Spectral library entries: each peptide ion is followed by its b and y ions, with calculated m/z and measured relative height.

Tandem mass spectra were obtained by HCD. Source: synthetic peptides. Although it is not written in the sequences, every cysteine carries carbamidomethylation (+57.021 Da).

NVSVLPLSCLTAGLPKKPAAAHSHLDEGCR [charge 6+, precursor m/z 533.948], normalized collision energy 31
175.119 18 y1
214.119 37 b2
301.151 6 b3
375.166 6 y6++
392.171 16 y3
400.219 18 b4
443.695 10 y7++
474.218 12 y13+++
487.211 14 y8++
513.303 41 b5
521.214 27 y4
555.741 18 y9++
559.614 6 y15+++
591.259 10 y10++
591.965 61 y16+++
610.356 22 b6
626.778 6 y11++
629.660 6 y17+++
636.241 20 y5
648.667 22 y18+++
662.297 14 y12++
672.346 90 y19+++
706.029 94 y20+++
710.823 100 y13++
743.723 45 y21+++
749.325 20 y6
774.870 33 y14++
797.067 8 y22+++
826.078 22 y23+++
838.918 8 y15++
863.772 6 y24+++
886.384 18 y7
887.444 47 y16++
893.486 6 b26+++
972.497 8 y18++
973.416 20 y8
1110.474 6 y9
1420.639 10 y13

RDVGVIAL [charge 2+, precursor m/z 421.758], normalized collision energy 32
132.102 41 y1
203.139 28 y2
272.135 2 b2
428.225 16 b4
527.294 100 b5
640.378 63 b6
711.415 22 b7

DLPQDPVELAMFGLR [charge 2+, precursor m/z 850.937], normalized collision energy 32
175.119 8 y1
229.118 4 b2
326.171 5 b3
345.224 8 y3
454.230 2 b4
492.293 8 y4
566.813 5 y10++
569.257 1 b5
623.333 11 y5
624.326 3 y11++
666.309 3 b6
694.370 19 y6
736.882 45 y13++
807.455 18 y7
936.497 15 y8
1035.566 7 y9
1132.618 100 y10
1247.645 43 y11
1375.704 8 y12
1472.757 5 y13

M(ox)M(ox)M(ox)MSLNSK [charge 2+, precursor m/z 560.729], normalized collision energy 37
147.113 75 y1
234.145 81 y2
295.078 58 b2
348.188 84 y3
413.694 10 y7++
442.113 21 b3
461.272 39 y4
548.304 99 y5
573.154 7 b4
679.344 100 y6
826.380 40 y7

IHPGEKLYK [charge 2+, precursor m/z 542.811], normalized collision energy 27
147.113 2 y1
251.150 67 b2
417.740 3 y7++
486.269 12 y8++
534.267 4 b5
737.419 2 y6
834.472 100 y7

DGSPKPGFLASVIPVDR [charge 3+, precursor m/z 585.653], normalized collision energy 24
173.056 2 b2
175.119 3 y1
243.637 13 y4++
260.088 9 b3
300.179 8 y5++
389.214 1 y3
393.229 2 y7++
393.693 1 b8++
450.235 9 b9++
485.235 1 b5
485.753 13 b10++
486.267 100 y4
529.269 11 b11++
578.803 3 b12++
599.351 48 y5
635.346 2 b13++
635.861 1 y12++
698.420 13 y6
748.435 8 y14++
785.452 22 y7
786.378 16 b8
856.489 10 y8
899.462 12 b9
970.499 7 b10
1057.531 7 b11
1156.600 12 b12
1269.684 2 b13

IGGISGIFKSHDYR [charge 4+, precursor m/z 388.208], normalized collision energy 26
171.113 6 b2
175.119 4 y1
228.134 7 b3
338.182 22 y2
339.154 1 y5++
374.861 2 y9+++
403.201 8 y6++
403.872 8 y10+++
441.567 3 y11+++
453.209 6 y3
460.574 2 y12+++
476.735 29 y7++
479.581 8 y13+++
485.272 2 b6
533.277 6 y8++
561.788 34 y9++
590.268 8 y4
605.304 100 y10++
661.846 4 y11++
677.300 27 y5
805.395 10 y6
952.464 6 y7

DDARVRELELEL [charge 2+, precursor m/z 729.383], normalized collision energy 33
132.102 4 y1
231.061 2 b2
261.145 2 y2
421.709 3 b7++
458.199 1 b4
478.251 1 b8++
542.773 9 b9++
599.315 3 b10++
614.356 100 y10++
663.836 12 b11++
671.870 30 y11++
1000.567 2 y8

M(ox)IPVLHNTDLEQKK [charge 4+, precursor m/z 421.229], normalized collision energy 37
147.113 100 y1
261.127 14 b2
275.208 64 y2
323.200 21 y5++
403.266 31 y3
409.223 5 y10+++
431.237 10 y7++
457.248 7 b4
488.259 14 y8++
532.309 48 y4
556.788 36 y9++
613.330 12 y10++
645.393 36 y5
662.865 5 y11++
760.420 31 y6
861.468 24 y7
975.511 24 y8
1112.569 5 y9

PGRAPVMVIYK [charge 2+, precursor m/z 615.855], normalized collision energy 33
147.113 58 y1
155.081 3 b2
240.140 2 b5++
289.674 5 b6++
310.176 88 y2
311.183 17 b3
355.194 31 b7++
382.220 2 b4
404.729 64 b8++
423.260 20 y3
461.271 12 b9++
522.329 3 y4
542.802 3 b10++
567.329 3 y10++
578.341 12 b6
653.369 3 y5
709.381 50 b7
808.450 100 b8
849.490 2 y7
920.527 6 y8
921.534 82 b9
1084.597 24 b10
1133.650 2 y10

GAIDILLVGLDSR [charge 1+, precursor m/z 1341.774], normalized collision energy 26
175.119 4 y1
262.151 100 y2
377.178 3 y3
470.261 3 b5
490.262 1 y4
547.283 5 y5
583.345 7 b6
646.352 3 y6
696.429 8 b7
759.436 2 y7
795.497 10 b8
852.519 4 b9
872.520 2 y8
965.603 2 b10
985.604 63 y9
1080.630 2 b11
1100.631 1 y10
1284.752 2 y12